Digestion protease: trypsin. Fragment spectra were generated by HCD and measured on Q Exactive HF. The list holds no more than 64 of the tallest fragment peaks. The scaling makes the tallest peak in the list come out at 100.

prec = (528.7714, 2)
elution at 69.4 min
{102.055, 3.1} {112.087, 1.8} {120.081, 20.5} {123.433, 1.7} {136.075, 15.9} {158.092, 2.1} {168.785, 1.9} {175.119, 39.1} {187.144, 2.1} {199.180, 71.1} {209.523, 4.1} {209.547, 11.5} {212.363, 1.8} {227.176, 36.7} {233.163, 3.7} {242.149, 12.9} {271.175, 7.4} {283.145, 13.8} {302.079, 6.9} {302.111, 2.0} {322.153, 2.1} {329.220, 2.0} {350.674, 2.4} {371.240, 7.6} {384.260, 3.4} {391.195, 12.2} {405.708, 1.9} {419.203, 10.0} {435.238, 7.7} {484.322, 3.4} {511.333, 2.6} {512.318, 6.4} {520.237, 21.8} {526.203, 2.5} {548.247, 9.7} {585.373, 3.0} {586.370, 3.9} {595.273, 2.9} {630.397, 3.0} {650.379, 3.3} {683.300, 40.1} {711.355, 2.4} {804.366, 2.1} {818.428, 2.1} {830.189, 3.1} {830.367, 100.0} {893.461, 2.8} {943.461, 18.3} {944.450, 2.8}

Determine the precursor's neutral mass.
1055.528 Da, obtained as 2 × (m/z − 1.00728).

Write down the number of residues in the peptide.
It contains 8 residues.

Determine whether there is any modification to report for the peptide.
No modification to report.

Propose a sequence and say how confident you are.
* ILFYETDR, 0.99

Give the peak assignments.
mz,ion
102.055,E immonium
112.087,R-NH3 immonium
120.081,F immonium
136.075,Y immonium
158.092,y1-NH3
175.119,y1
199.180,a2
227.176,b2
391.195,y3
520.237,y4
683.300,y5
830.367,y6
943.461,y7